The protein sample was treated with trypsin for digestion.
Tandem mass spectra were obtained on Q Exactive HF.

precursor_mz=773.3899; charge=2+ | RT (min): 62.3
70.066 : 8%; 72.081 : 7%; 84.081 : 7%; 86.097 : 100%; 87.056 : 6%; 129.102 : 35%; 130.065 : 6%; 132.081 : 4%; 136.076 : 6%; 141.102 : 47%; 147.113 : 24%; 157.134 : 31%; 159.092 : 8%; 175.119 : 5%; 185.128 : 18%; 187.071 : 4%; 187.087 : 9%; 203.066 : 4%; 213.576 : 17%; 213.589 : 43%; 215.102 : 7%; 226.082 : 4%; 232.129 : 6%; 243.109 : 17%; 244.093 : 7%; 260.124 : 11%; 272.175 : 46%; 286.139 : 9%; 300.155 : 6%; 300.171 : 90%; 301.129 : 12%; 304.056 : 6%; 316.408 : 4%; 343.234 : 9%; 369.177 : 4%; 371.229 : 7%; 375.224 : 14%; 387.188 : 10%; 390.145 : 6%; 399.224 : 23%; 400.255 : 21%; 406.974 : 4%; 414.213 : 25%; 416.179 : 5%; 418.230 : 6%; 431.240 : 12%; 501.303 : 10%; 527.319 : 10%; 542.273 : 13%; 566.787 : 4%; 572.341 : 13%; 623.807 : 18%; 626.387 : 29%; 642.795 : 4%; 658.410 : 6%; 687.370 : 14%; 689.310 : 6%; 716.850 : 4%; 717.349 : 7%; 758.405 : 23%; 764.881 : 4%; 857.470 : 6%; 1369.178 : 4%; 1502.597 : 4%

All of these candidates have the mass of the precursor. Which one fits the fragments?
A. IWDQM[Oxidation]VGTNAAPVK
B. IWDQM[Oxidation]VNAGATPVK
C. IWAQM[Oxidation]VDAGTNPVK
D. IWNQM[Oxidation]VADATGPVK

IWNQM[Oxidation]VADATGPVK, candidate D. Match counts for b and y ions: 5 for A, 6 for B, 5 for C and 15 for D.

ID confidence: near certain
Annotated peaks:
immonium P	70.066
immonium V	72.081
immonium K-17	84.081
immonium L/I	86.097
immonium N	87.056
y1-18	129.102
y1	147.113
immonium W	159.092
internal AD	187.071
internal NQ	243.109
a2	272.175
internal VAD	286.139
b2	300.171
internal WN	301.129
y3	343.234
internal NQM[Oxidation]	390.145
y4	400.255
b3	414.213
y5	501.303
b4	542.273
y11^2	566.787
y6	572.341
y12^2	623.807
y7	687.370
b5	689.310
y13^2	716.850
y8	758.405
precursor-17^2	764.881
y9	857.470